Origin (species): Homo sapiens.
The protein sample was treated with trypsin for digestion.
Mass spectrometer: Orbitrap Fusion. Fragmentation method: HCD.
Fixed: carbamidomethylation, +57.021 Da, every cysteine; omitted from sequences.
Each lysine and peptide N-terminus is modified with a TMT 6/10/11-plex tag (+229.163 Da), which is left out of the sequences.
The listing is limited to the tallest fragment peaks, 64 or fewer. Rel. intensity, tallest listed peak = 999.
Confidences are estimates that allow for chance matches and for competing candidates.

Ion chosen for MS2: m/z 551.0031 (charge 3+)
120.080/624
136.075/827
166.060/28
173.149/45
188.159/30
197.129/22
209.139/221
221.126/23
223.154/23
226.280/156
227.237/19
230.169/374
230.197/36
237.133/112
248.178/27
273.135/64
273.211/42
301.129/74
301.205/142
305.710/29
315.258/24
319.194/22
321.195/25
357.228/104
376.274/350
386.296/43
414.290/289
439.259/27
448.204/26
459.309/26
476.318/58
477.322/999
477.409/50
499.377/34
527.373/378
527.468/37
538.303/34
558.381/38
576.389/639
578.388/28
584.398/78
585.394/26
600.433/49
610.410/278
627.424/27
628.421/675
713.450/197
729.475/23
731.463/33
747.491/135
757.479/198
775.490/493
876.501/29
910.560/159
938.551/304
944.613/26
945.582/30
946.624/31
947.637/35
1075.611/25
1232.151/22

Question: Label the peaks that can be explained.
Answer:
120.080 immonium F
136.075 immonium Y
209.139 internal-HV-CO
230.169 cleaved tag
237.133 internal-HV
273.135 internal-YH-CO
273.211 a1
301.129 internal-YH
301.205 b1
357.228 y4^2+
376.274 y1
386.296 a2
414.290 b2
459.309 y2-H2O
477.322 y2
499.377 a3
527.373 b3
538.303 b7^2+
558.381 y3-H2O
576.389 y3
610.410 b4-H2O
628.421 b4
713.450 y4
747.491 a5
757.479 b5-H2O
775.490 b5
910.560 a6
938.551 b6
1075.611 b7

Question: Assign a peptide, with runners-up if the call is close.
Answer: ALLTFYHVTK
ID confidence: 0.99

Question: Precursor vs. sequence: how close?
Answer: Against the calculated m/z of 551.0043, the error is -2.2 ppm.

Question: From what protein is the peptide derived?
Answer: Importin-11 (IPO11, Q9UI26), residues 147 to 156.

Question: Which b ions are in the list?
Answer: b1, b2, b3, b4, b5, b6 and b7.

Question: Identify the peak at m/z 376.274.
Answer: Peak at m/z 376.274, assigned y1: the last residue (K), charge 1+.